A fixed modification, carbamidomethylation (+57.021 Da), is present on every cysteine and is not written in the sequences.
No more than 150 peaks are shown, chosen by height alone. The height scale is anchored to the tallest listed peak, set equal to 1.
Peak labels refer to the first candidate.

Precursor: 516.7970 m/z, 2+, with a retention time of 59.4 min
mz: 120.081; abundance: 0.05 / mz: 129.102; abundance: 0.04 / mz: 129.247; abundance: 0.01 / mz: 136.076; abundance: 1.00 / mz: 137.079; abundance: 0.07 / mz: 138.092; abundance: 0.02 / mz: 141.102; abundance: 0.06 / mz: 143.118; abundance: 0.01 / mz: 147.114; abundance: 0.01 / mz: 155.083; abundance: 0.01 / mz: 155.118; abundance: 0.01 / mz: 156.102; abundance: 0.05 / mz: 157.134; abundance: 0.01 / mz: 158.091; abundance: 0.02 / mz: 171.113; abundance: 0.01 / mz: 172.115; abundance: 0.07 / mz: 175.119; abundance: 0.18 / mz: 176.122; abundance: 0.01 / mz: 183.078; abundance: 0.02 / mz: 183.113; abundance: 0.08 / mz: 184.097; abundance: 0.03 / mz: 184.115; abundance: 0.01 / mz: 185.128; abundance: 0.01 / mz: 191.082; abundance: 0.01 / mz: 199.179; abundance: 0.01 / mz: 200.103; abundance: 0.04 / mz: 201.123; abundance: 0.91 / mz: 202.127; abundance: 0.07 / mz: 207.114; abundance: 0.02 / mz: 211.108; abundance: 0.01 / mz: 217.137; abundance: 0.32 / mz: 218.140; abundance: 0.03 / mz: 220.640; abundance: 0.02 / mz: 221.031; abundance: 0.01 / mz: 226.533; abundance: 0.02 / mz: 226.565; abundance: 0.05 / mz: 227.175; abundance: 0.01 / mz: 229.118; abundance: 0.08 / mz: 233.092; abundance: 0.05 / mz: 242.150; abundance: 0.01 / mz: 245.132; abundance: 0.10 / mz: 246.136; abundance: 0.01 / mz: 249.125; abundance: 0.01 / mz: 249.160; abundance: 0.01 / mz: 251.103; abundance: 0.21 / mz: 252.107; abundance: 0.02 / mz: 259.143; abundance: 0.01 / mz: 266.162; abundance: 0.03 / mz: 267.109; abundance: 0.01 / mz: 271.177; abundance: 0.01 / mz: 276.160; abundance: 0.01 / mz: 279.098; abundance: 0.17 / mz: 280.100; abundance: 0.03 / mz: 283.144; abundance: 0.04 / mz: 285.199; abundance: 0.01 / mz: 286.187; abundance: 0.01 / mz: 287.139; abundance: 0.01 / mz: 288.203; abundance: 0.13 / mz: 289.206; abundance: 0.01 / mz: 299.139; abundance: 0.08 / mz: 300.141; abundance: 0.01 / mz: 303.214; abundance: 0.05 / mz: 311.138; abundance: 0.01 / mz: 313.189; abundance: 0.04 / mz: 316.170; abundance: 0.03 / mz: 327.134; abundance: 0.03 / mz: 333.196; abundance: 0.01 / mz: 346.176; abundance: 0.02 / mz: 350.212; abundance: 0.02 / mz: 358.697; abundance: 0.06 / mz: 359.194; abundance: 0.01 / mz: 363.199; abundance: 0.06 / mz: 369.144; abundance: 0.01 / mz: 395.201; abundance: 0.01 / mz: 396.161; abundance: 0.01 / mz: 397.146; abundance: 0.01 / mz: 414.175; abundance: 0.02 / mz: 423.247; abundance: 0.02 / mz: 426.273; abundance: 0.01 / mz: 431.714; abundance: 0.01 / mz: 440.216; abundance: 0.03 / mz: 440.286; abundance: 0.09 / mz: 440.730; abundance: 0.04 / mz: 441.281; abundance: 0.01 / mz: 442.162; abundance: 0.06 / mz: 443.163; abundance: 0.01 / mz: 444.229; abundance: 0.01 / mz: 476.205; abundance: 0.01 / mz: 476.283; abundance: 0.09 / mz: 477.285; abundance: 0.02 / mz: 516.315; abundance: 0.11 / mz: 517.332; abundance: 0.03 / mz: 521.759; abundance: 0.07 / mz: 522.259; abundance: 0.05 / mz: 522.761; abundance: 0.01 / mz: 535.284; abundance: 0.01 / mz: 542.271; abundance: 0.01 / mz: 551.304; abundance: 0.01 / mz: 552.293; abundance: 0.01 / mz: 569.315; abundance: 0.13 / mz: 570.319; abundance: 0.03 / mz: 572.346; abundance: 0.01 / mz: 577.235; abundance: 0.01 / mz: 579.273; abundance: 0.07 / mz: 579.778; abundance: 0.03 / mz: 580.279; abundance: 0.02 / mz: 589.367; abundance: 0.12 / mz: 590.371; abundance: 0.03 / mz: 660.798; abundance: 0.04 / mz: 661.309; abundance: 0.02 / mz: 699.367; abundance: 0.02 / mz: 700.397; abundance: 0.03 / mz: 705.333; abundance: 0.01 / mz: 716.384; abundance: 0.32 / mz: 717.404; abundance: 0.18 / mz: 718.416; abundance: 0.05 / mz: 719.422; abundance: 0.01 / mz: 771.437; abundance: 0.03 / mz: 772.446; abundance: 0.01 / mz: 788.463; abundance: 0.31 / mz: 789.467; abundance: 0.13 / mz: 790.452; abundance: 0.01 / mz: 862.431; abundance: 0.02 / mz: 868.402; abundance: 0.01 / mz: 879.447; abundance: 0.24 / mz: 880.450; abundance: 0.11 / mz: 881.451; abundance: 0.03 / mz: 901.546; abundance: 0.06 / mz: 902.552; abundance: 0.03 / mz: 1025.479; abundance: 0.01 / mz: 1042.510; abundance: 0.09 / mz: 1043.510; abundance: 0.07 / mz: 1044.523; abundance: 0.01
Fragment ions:
175.119  y1 +R
363.199  y3 +ST
476.283  y4 +I
589.367  y5 +L
788.463  y7 +AQ
901.546  y8 +L
245.132  b2 +ML
316.170  b3 +A
444.229  b4 +Q
158.091  y1-17
259.143  y2-17
346.176  y3-17
572.346  y5-17
700.397  y6-17
350.212  y6-18^2
771.437  y7-17
217.137  a2
313.189  internal LAQ
426.273  internal LAQL
176.122  y1 M+1
218.140  a2 M+1
246.136  b2 M+1
477.285  y4 M+1
590.371  y5 M+1
772.446  y7-17 M+1
789.467  y7 M+1
902.552  y8 M+1
First choice: MLAQLISTR - 99%
Formula: C44H81N13O13S
Calculated monoisotopic mass: 1031.5798 Da
Bond coverage: 7 of 8
Measured neutral mass: 1031.579 Da
Order not fixed by the main ion series: S7-T8

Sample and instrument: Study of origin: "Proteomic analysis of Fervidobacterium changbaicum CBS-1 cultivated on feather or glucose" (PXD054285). Taxonomy: Fervidobacterium changbaicum. Recorded for this sample: strain: CBS-1; genome: CP026721. Peptides were produced with trypsin as the protease. Spectra from Orbitrap Exploris 480.